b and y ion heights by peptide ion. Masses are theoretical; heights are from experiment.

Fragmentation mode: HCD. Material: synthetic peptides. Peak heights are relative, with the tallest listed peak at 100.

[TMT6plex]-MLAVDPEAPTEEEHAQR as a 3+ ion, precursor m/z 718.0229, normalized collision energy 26
[1393.634:1] [y12];[1296.582:2] [y11];[1167.539:7] [y10]
[1096.502:46] [y9];[1056.560:23] [b8];[999.449:8] [y8]
[989.475:1] [b16++];[985.523:17] [b7];[925.446:1] [b15++]
[898.401:7] [y7];[889.927:2] [b14++];[856.480:1] [b6]
[769.359:9] [y6];[759.427:100] [b5];[754.834:1] [y13++]
[697.321:37] [y12++];[644.400:22] [b4];[640.316:7] [y5]
[584.273:30] [y10++];[548.755:80] [y9++];[545.332:14] [b3]
[511.274:8] [y4];[500.228:4] [y8++];[474.295:4] [b2]
[449.704:3] [y7++];[385.183:1] [y6++];[374.215:7] [y3]
[361.211:3] [b1];[303.178:4] [y2];[256.140:2] [y4++]
[175.119:4] [y1]

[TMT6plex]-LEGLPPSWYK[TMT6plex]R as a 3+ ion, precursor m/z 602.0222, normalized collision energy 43
[1461.805:2] [y10];[1332.763:3] [y9];[1162.657:25] [y7]
[1065.604:16] [y6];[968.552:6] [y5];[923.540:3] [b7]
[881.519:4] [y4];[815.474:4] [b10++];[739.455:3] [b5]
[731.406:4] [y10++];[695.440:4] [y3];[666.885:5] [y9++]
[642.402:82] [b4];[638.374:3] [y8++];[581.832:62] [y7++]
[533.306:20] [y6++];[532.377:3] [y2];[529.318:100] [b3]
[484.779:2] [y5++];[472.297:36] [b2];[441.263:6] [y4++]
[348.224:3] [y3++];[343.254:29] [b1];[175.119:39] [y1]

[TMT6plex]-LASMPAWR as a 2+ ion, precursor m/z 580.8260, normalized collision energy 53
[818.398:2] [y7];[747.361:2] [y6];[729.417:2] [b5]
[660.329:2] [y5];[632.364:21] [b4];[529.288:11] [y4]
[501.323:100] [b3];[432.235:1] [y3];[414.291:65] [b2]
[361.198:9] [y2];[343.254:50] [b1];[175.119:67] [y1]

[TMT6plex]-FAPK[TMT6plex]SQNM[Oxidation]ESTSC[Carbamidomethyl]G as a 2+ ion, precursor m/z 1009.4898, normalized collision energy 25
[1641.741:19] [y13];[1570.704:42] [y12];[1378.755:6] [b8]
[1231.720:11] [b7];[1117.677:16] [b6];[1116.393:13] [y10]
[1029.361:4] [y9];[989.618:9] [b5];[971.974:83] [b13++]
[902.586:24] [b4];[901.303:8] [y8];[891.958:70] [b12++]
[848.442:72] [b11++];[821.374:17] [y13++];[797.919:48] [b10++]
[787.260:4] [y7];[785.856:15] [y12++];[754.403:74] [b9++]
[689.881:21] [b8++];[640.224:6] [y6];[616.364:11] [b7++]
[511.182:7] [y5];[448.276:100] [b2];[424.150:6] [y4]
[377.239:55] [b1];[323.102:6] [y3];[236.070:14] [y2]

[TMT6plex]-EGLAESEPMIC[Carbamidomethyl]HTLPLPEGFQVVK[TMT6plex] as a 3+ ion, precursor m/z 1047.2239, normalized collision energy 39
[1446.681:13] [b11];[1342.793:37] [y10];[1286.650:22] [b10]
[1173.566:40] [b9];[1132.656:53] [y8];[1042.525:9] [b8]
[945.473:100] [b7];[906.561:20] [y6];[842.897:10] [b13++]
[816.430:17] [b6];[792.373:8] [b12++];[729.398:32] [b5]
[702.471:18] [y4];[600.355:21] [b4];[574.413:21] [y3]
[566.832:9] [y8++];[529.318:21] [b3];[475.344:34] [y2]
[416.234:8] [b2];[376.276:49] [y1];[359.213:13] [b1]

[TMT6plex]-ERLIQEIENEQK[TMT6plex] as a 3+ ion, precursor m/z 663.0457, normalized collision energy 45
[1483.795:1] [b10];[1354.753:4] [b9];[1240.710:6] [b8]
[1118.589:1] [y7];[1111.667:4] [b7];[998.583:41] [b6]
[989.547:4] [y6];[876.462:16] [y5];[869.541:19] [b5]
[806.431:1] [b11++];[747.420:24] [y4];[741.482:20] [b4]
[677.880:11] [b9++];[633.377:24] [y3];[628.398:10] [b3]
[620.859:19] [b8++];[556.337:16] [b7++];[515.314:24] [b2]
[504.334:49] [y2];[499.795:100] [b6++];[435.274:54] [b5++]
[376.276:86] [y1];[371.245:15] [b4++];[359.213:24] [b1]
[314.703:15] [b3++];[258.161:70] [b2++]